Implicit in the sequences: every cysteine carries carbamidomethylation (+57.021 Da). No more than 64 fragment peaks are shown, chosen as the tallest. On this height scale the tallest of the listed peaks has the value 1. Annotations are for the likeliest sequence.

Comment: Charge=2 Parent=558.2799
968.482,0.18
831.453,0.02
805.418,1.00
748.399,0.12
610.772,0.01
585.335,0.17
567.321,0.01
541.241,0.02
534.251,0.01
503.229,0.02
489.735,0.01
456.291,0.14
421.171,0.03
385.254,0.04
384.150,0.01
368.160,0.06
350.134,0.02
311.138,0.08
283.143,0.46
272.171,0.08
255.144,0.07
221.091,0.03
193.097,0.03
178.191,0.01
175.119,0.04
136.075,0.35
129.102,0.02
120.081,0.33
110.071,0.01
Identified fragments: 120.081 imm. F, 136.075 imm. Y, 175.119 y(1), 193.097 int YG-CO, 221.091 int YG, 255.144 y(2)-NH3, 272.171 y(2), 283.143 a(2), 311.138 b(2), 350.134 int GYE, 368.160 b(3), 385.254 y(3), 421.171 int GYEA, 456.291 y(4), 567.321 y(5)-H2O, 585.335 y(5), 748.399 y(6), 805.418 y(7), 968.482 y(8)
Proposed sequence: FYGYEALPR
Confidence in the match: firm
PTMs: none
Calculated mass: 1114.5447 Da
Error: +0.4 ppm
Intensity explained: 96%
Cleavages seen: 8 of 8
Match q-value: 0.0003
Neutral mass: 1114.545 Da

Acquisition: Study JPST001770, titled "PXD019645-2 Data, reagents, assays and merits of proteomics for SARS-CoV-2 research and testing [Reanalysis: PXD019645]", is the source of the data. Proteolysis: trypsin. Data were collected on Orbitrap Fusion Lumos.